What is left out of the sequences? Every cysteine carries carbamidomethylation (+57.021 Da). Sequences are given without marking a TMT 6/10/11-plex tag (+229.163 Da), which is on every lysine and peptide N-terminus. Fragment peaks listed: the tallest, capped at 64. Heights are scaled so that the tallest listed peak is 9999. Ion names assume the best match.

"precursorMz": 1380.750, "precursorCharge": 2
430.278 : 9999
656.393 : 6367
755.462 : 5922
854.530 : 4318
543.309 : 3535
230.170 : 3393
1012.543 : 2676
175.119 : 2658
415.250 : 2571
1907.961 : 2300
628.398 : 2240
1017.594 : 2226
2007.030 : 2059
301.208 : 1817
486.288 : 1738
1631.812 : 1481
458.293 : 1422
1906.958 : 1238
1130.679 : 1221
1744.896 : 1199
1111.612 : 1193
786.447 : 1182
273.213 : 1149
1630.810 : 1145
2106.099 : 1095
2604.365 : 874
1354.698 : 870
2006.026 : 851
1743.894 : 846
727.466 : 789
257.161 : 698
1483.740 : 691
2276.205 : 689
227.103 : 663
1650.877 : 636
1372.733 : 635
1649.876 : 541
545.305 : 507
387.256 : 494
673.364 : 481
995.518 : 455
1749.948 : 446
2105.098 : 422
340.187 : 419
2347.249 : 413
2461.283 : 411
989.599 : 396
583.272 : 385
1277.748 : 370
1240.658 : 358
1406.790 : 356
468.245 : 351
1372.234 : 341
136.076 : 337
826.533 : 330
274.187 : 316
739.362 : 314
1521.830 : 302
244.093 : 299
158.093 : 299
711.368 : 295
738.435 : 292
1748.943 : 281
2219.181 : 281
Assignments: 136.076 imm Y, 158.093 y1-NH3, 175.119 y1, 227.103 int. PE, 230.170 cleaved tag, 244.093 int. EN, 257.161 y2-NH3, 273.213 a1, 274.187 y2, 301.208 b1, 340.187 int. PEI, 387.256 a2, 415.250 b2, 430.278 y4, 458.293 a3, 468.245 int. PEIQ, 486.288 b3, 543.309 b4, 545.305 y5, 583.272 int. PEIQD, 628.398 a5, 656.393 b5, 673.364 y6, 727.466 a6, 738.435 b6-NH3, 755.462 b6, 786.447 y7, 826.533 a7, 854.530 b7, 989.599 a8, 995.518 y9-NH3, 1012.543 y9, 1017.594 b8, 1111.612 y10, 1130.679 b9, 1240.658 y11, 1277.748 b10, 1354.698 y12, 1372.234 parent-NH3++, 1372.733 parent-NH3++ isotope, 1406.790 b11, 1483.740 y13, 1630.810 y14, 1631.812 y14 isotope, 1649.876 b13, 1650.877 b13 isotope, 1743.894 y15, 1744.896 y15 isotope, 1748.943 b14, 1749.948 b14 isotope, 1906.958 y16, 1907.961 y16 isotope, 2006.026 y17, 2105.098 y18
Putative peptide: ANAGLVVYLFENEVPEIQDGVVR, 99%
Modifications: only the fixed ones
Theoretical neutral mass: 2759.4697 Da
Share of listed intensity explained: 92%
Residues the ladder does not order: P15-E16, G20-V21

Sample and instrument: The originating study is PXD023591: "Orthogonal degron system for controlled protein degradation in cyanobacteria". The sample material stems from Synechococcus elongatus PCC 7942 = FACHB-805. The sample: strain: PCC 7942; method: TMT labelling, nanoLC-MS/MS Q Exactive HF-X, HCD DDA; mixed conditions: uninduced, 2 h induced, 4 h induced degron system (3 replicates each). The sample was digested using trypsin.